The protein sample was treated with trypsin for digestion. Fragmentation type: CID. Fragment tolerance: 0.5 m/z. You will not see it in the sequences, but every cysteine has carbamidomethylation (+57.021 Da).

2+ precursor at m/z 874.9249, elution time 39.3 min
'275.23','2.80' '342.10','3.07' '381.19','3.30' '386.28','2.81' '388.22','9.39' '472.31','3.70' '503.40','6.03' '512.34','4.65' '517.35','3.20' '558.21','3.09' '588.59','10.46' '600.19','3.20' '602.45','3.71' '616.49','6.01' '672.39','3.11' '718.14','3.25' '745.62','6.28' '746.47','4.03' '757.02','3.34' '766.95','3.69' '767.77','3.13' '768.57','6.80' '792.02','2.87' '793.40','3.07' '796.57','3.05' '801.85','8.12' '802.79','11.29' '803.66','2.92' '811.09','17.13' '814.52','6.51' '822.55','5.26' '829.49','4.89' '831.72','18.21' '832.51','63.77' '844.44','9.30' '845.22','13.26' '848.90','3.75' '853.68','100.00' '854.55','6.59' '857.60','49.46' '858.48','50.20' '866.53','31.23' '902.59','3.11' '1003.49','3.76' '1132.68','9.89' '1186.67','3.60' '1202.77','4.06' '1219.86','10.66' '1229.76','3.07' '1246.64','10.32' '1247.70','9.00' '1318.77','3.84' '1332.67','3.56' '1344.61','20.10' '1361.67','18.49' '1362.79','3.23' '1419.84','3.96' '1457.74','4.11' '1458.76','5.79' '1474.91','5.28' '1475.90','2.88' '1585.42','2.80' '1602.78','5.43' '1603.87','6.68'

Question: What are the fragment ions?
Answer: y2 +QK at 275.23, y3 +I at 388.22, y4 +D at 503.40, y6 +QD at 746.47, y7 +R at 902.59, y9 +TE at 1132.68, y10 +S at 1219.86, y11 +L at 1332.67, y12 +S at 1419.84, y14++ +TA at 796.57, b9 at 1003.49, b11 +QD at 1246.64, b12 +D at 1361.67, b13 +I at 1474.91, b14 +Q at 1602.78, b14++ at 801.85, b5-H2O at 512.34, b8-H2O at 829.49, b11-NH3 at 1229.76, b12-NH3 at 1344.61, b13-NH3 at 1457.74, b11 isotope at 1247.70, b12 isotope at 1362.79, b13 isotope at 1475.90, b14 isotope at 1603.87

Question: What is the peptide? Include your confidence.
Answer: [+43.0058]-NTASLSTERQDDIQK
Posterior probability: 0.85
Other candidates: none of these, 0.15

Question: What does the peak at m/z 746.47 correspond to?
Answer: The ion y6 gives the peak at m/z 746.47; it corresponds to the last 6 residues (QDDIQK), charge 1+.

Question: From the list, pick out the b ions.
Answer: b9, b11, b12, b13 and b14.

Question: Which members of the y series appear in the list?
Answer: y2, y3, y4, y6, y7, y9, y10, y11, y12 and y14.

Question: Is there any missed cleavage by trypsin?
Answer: 1; cleavage was missed after R9.